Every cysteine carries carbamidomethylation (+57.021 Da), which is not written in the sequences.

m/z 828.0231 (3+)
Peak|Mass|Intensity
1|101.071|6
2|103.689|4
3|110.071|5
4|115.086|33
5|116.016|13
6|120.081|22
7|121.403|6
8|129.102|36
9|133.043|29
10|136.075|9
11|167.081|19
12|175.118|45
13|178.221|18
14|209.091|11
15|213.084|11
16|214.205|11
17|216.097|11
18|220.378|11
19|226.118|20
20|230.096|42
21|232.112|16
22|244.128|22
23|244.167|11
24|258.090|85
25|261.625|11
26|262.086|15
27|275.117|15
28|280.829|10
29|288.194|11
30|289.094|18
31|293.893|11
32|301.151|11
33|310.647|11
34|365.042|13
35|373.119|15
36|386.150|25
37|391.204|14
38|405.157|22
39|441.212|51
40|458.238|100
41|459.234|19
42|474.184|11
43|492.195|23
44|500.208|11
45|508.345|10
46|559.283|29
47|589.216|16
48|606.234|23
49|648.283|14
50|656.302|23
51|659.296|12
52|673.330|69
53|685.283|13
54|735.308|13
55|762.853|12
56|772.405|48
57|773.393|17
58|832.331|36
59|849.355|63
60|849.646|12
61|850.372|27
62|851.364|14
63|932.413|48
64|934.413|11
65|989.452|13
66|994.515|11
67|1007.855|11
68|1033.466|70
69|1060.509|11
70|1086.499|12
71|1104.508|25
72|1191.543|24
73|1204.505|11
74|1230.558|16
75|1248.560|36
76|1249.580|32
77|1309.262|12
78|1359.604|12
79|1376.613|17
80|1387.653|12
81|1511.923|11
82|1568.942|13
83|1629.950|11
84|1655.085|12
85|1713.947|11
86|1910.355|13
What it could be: {"KDPCFSNPCQGSATCVNTPGER": "99%"}
Mods: only the fixed ones | Calculated monoisotopic mass: 2481.0471 Da | Error: +0.1 ppm | Intensity explained: 61% | Measured neutral mass: 2481.047 Da
Annotation: y4 at 458.238, internal PC at 258.090, y9 at 1033.466, y6 at 673.330, b7 at 849.355, y4-NH3 at 441.212, y8 at 932.413, y7 at 772.405, y1 at 175.118, internal PC-CO at 230.096, y12 at 1248.560, b7-NH3 at 832.331, y5 at 559.283, Imm-C(cam) at 133.043, internal PCQ at 386.150, y10 at 1104.508, y11 at 1191.543, internal PCFSN at 606.234, y6-NH3 at 656.302, Imm-F at 120.081, b2 at 244.128, internal PCF at 405.157, b2-H2O at 226.118, internal CQ at 289.094, y13 at 1376.613, y12-H2O at 1230.558, internal TC at 262.086, internal DPC at 373.119, b5 at 648.283, b6 at 735.308, y10-H2O at 1086.499, y13-NH3 at 1359.604, internal NT at 216.097, Imm-Q at 101.071

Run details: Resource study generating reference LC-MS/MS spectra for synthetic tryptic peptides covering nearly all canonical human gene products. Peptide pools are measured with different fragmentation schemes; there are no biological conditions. Sample conditions: run type: standard. Fragmented by HCD. The peptides are synthetic standards.